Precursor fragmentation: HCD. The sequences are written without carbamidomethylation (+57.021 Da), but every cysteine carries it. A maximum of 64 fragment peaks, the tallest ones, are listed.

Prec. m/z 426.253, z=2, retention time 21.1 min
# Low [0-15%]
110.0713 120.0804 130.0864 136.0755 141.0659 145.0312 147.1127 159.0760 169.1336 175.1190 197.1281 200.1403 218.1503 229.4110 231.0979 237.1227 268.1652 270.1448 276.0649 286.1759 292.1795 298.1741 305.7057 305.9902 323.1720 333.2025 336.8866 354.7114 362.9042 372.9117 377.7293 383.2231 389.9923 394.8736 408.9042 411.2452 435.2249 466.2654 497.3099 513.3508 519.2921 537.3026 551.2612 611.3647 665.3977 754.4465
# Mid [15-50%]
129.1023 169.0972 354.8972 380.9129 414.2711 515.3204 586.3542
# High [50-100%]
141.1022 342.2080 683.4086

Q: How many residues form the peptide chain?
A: Length: 9 residues.

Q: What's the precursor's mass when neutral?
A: Computed: 850.491 Da. Method: (m/z − 1.00728) × 2.

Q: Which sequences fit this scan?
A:
* PAPATPVAK [high]

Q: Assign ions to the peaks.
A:
  147.1127 y1+
  218.1503 y2+
  414.2711 y4+
  515.3204 y5+
  586.3542 y6+
  683.4086 y7+
  342.2080 y7++
  754.4465 y8+
  377.7293 y8++
  169.0972 b2+
  129.1023 y1-H2O+
  130.0864 y1-NH3+
  200.1403 y2-H2O+
  497.3099 y5-H2O+
  665.3977 y7-H2O+
  333.2025 y7-H2O++
  141.1022 a2+
  169.1336 internal PV-CO
  197.1281 internal PV
  268.1652 internal PVA
  270.1448 internal PAT
  298.1741 internal TPV
  466.2654 internal PATPV
  537.3026 internal PATPVA

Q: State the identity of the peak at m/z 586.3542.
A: At m/z 586.3542: y6+, corresponding to the last 6 residues (ATPVAK), charge 1+.

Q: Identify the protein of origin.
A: BRD4-interacting chromatin-remodeling complex-associated protein (BICRA, Q9NZM4), residues 733 to 741.

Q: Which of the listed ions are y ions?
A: y1, y2, y4, y5, y6, y7 and y8.

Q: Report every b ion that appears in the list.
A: b2.